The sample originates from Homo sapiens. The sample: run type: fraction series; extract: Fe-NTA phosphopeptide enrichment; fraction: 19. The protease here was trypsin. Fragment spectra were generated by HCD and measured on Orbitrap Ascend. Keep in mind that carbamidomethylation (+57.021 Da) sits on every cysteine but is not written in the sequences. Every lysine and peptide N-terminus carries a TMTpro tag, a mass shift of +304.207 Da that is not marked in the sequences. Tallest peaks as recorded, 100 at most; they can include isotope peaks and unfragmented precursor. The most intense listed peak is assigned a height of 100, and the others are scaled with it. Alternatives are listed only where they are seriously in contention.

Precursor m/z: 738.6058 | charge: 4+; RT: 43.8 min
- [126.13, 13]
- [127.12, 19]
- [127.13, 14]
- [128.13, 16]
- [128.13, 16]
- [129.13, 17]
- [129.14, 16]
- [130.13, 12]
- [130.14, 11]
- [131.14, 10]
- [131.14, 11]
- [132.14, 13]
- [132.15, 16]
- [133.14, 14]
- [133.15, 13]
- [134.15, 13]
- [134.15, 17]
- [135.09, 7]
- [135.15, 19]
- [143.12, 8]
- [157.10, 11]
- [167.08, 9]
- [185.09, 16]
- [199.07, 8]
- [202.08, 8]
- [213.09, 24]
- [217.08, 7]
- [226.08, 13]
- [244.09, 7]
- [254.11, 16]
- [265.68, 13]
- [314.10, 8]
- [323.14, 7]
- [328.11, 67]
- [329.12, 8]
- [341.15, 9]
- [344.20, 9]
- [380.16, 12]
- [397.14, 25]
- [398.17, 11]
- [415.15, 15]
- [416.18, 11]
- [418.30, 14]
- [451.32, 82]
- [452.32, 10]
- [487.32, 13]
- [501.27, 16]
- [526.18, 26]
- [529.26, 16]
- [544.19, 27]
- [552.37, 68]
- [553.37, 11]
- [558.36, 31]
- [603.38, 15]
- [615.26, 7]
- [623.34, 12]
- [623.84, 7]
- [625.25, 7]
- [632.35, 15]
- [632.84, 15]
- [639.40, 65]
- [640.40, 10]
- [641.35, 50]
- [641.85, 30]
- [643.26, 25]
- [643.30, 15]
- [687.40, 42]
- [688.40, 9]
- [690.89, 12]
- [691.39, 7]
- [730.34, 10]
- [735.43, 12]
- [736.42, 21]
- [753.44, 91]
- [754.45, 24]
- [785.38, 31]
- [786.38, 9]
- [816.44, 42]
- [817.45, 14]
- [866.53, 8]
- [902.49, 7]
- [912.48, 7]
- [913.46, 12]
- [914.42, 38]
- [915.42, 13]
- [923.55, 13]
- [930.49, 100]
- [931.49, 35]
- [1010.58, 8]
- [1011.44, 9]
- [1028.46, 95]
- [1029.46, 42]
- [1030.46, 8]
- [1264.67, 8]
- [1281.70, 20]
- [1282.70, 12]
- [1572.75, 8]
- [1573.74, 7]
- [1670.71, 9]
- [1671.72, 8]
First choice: LS[+79.9663]AEENPDDSEVPSSSGINSTK
Est. probability: 99%
Chemical formula: C107[13C]14H198N27[15N]4O51P | Calculated mass: 2950.3942 Da | Precursor error: -0.0 ppm | Explained intensity: 87% | Bonds covered: 13 of 21 | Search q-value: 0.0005 | From protein: General transcription factor 3C polypeptide 3 (GTF3C3, Q9Y5Q9) | Protein positions: 42-63 | Species: Homo sapiens
Peak annotations:
930.49 b(6)-98
1028.46 b(6)
753.44 y(4)
451.32 y(1)
552.37 y(2)
328.11 int PDD
639.40 y(3)
641.35 y(10)^2
1029.46 b(6)+i
816.44 b(5)-98
687.40 b(4)-98
914.42 b(5)
931.49 b(6)-98+i
785.38 b(4)
558.36 b(3)-98
641.85 y(10)^2+i
544.19 int PDDSE
643.26 int PDDSEV
754.45 y(4)+i
213.09 int PD
736.42 y(4)-17
1281.70 y(10)
135.15 tag reporter
127.12 tag reporter
134.15 tag reporter
129.13 tag reporter
185.09 int PS
132.15 tag reporter
529.26 int PSSSGI
128.13 tag reporter
129.14 tag reporter
128.13 tag reporter
415.15 int PDDS
632.84 y(10)-17^2
632.35 y(10)-18^2
418.30 b(1)
133.14 tag reporter
817.45 b(5)-98+i
127.13 tag reporter
126.13 tag reporter
132.14 tag reporter
133.15 tag reporter
915.42 b(5)+i
134.15 tag reporter
487.32 b(2)-98
226.08 int EN-18
923.55 y(6)
690.89 y(11)^2
130.13 tag reporter
1282.70 y(10)+i
735.43 y(4)-18
130.14 tag reporter
553.37 y(2)+i
157.10 int PS-28
131.14 tag reporter
416.18 int PSSSG
452.32 y(1)+i
640.40 y(3)+i
131.14 tag reporter
167.08 int PS-18
786.38 b(4)+i
688.40 b(4)-98+i
1670.71 b(12)
341.15 int ENP
1011.44 b(6)-17
866.53 y(5)
202.08 int NS
199.07 int SE-18
1030.46 b(6)+2i
1671.72 b(12)+i
329.12 int PDD+i
1264.67 y(10)-17
1010.58 y(7)
323.14 int ENP-18
691.39 y(11)^2+i
217.08 int SE
244.09 int EN